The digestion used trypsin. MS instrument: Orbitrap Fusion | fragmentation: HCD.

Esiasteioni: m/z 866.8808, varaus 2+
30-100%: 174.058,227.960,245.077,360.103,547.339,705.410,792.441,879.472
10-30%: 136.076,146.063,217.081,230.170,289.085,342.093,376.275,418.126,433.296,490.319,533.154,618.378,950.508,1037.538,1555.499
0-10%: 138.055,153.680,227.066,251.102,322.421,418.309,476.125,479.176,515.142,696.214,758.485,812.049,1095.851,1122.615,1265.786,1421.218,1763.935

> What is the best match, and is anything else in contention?
1) [Acetyl]-MDEDYSASSSAGGGK[TMT6plex] - secure

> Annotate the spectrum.
* 360.103 = internal DED
* 245.077 = internal DE
* 547.339 = y4+
* 879.472 = y8+
* 174.058 = b1+
* 705.410 = y6+
* 792.441 = y7+
* 618.378 = y5+
* 289.085 = b2+
* 136.076 = imm(Y)
* 230.170 = cleaved tag
* 1037.538 = y10+
* 433.296 = y2+
* 342.093 = internal DED-H2O
* 950.508 = y9+
* 533.154 = b4+
* 376.275 = y1+
* 490.319 = y3+
* 217.081 = internal DE-CO
* 146.063 = a1+
* 418.126 = b3+
* 227.066 = internal DE-H2O
* 251.102 = internal YS
* 696.214 = b5+
* 515.142 = b4-H2O+

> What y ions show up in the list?
y1, y2, y3, y4, y5, y6, y7, y8, y9 and y10.

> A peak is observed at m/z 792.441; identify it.
m/z 792.441 is y7+: the last 7 residues (SSAGGGK), charge 1+.

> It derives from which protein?
Pre-mRNA-splicing factor 38 (CG1622, Q8MR43), residues 1 to 15; the same sequence is also encoded elsewhere (other genes: 1).

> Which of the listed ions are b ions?
b1, b2, b3, b4 and b5.